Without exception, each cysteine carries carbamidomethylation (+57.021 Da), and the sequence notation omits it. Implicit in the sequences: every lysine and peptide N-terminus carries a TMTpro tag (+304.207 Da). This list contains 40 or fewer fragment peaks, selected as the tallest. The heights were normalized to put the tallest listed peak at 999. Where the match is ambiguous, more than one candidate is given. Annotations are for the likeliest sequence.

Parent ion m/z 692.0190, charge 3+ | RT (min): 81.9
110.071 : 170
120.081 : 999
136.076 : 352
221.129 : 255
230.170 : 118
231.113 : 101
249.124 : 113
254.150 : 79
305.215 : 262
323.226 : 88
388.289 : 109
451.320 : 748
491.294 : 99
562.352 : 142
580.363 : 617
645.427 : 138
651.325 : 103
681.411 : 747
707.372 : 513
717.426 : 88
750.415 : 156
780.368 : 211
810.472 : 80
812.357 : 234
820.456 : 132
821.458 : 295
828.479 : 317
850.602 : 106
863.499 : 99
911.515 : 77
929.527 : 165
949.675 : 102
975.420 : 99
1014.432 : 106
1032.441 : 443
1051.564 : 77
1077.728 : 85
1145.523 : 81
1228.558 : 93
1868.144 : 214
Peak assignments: no assignments
Proposed peptide: not identified
Neutral mass: 2073.035 Da

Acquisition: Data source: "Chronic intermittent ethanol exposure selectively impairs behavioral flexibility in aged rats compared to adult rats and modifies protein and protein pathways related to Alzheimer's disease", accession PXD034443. The sample was prepared from Rattus norvegicus. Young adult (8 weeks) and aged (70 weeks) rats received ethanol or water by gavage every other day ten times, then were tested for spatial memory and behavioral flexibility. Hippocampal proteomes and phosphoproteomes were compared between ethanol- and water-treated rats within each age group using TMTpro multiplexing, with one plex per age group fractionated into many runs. Sample conditions: material: hippocampus; time: aged (70 weeks old at start); tmt mix: ethanol gavage and water gavage rats; fraction: 8. Enzymatic digestion was performed using trypsin. The experiment used Q Exactive HF as its mass spectrometer.